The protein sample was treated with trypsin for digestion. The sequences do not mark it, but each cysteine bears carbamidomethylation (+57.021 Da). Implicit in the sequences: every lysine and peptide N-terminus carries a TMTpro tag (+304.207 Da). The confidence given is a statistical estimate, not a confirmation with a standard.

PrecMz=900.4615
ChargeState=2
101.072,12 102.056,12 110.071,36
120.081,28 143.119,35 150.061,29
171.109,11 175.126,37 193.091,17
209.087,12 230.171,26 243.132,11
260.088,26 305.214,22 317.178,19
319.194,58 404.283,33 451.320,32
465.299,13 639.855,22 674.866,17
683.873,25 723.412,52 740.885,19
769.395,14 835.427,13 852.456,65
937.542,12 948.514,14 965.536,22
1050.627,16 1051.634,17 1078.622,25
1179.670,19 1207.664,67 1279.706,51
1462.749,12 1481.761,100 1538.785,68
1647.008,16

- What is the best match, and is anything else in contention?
  RFDEILEASDGIM
Estimated confidence: confident, 99%
Not ruled out: -

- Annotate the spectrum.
  1207.664: b7 | 852.456: b4 | 723.412: b3 | 150.061: y1 | 120.081: F immonium | 260.088: int. SDG | 1078.622: b6 | 305.214: cleaved tag | 639.855: b8^2 | 965.536: b5 | 740.885: b10^2 | 1179.670: a7 | 1051.634: a6 13C | 1050.627: a6 | 948.514: b5-NH3 | 769.395: b11^2 | 835.427: b4-NH3 | 1462.749: b10-H2O | 937.542: a5 | 102.056: E immonium

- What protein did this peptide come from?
  Pyruvate kinase PKM (PKM, P14618), residues 279 to 291.

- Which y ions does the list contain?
  y1.

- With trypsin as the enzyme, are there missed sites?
  Yes, 1: after R1.

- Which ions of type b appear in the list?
  b3, b4, b5, b6, b7, b8, b10 and b11.